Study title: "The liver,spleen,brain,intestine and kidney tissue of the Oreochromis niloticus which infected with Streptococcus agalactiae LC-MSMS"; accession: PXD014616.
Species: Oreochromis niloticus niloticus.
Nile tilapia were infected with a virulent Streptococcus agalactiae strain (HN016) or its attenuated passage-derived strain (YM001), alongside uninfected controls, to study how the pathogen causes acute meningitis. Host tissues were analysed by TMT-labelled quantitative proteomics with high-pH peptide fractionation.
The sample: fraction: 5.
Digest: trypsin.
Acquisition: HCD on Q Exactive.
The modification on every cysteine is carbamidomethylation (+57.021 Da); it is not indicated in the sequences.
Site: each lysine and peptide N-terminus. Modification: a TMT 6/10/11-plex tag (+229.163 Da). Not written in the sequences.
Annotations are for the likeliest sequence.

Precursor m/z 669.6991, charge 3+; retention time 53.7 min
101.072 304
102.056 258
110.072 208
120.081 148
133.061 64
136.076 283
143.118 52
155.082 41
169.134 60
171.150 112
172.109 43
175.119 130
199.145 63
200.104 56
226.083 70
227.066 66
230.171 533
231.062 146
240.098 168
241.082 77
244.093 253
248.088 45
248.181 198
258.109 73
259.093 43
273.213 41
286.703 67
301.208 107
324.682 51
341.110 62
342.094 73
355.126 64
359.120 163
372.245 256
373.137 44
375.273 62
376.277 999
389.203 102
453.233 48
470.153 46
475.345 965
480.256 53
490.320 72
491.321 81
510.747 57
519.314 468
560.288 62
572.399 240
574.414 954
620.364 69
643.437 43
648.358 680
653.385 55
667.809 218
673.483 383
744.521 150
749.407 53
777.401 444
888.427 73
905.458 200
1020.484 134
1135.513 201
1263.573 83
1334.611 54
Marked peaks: 101.072 = imm. Q, 102.056 = imm. E, 120.081 = imm. F, 171.150 = int VV-CO, 172.109 = int QA-CO, 199.145 = int VV, 200.104 = int QA, 230.171 = tag ion, 231.062 = int DD, 240.098 = int EQ-H2O, 241.082 = int EE-H2O, 244.093 = int QD, 258.109 = int EQ, 259.093 = int EE, 273.213 = a1, 301.208 = b1, 355.126 = int EQD-H2O, 359.120 = int QDD, 372.245 = b2, 373.137 = int EQD, 376.277 = y1, 475.345 = y2, 491.321 = a3, 519.314 = b3, 574.414 = y3, 620.364 = a4, 648.358 = b4, 673.483 = y4, 744.521 = y5, 749.407 = a5, 777.401 = b5, 888.427 = b6-NH3, 905.458 = b6, 1020.484 = b7, 1135.513 = b8, 1263.573 = b9, 1334.611 = b10
First choice: AAFEEQDDQAVVVK (confidence 99%)
Chemical formula: C83[13C]8H145N19[15N]2O29; Theoretical neutral mass: 2006.0726 Da; Share of listed intensity explained: 78%; Bond coverage: 13 of 13; Protein's organism: Oreochromis niloticus